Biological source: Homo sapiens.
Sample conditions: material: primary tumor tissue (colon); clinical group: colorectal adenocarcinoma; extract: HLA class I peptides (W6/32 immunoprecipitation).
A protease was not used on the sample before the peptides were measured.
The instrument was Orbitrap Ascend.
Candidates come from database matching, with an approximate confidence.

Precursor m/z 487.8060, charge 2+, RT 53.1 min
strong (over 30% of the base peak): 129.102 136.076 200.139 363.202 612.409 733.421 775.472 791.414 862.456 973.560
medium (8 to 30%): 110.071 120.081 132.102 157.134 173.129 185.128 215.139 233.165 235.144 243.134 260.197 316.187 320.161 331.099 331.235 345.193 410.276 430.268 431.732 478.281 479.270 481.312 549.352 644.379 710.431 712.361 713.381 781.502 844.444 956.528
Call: AKYPAIKAL
Posterior probability: 99%
Modified residues: none; Formula: C47H79N11O11; Mass error: +1.4 ppm; Explained intensity: 31%; Cleavages seen: 4 of 8; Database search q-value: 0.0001; Protein match: Sphingolipid delta(4)-desaturase/C4-monooxygenase DES2 (DEGS2, Q6QHC5); Species: Homo sapiens
Assigned peaks: y1 132.102, imm(Y) 136.076, y2-H2O 185.128, b2 200.139, y3 331.235, b3-H2O 345.193, b3 363.202, int. PAIK 410.276, int. PAIKA 481.312, y6 612.409, b6 644.379, y7 775.472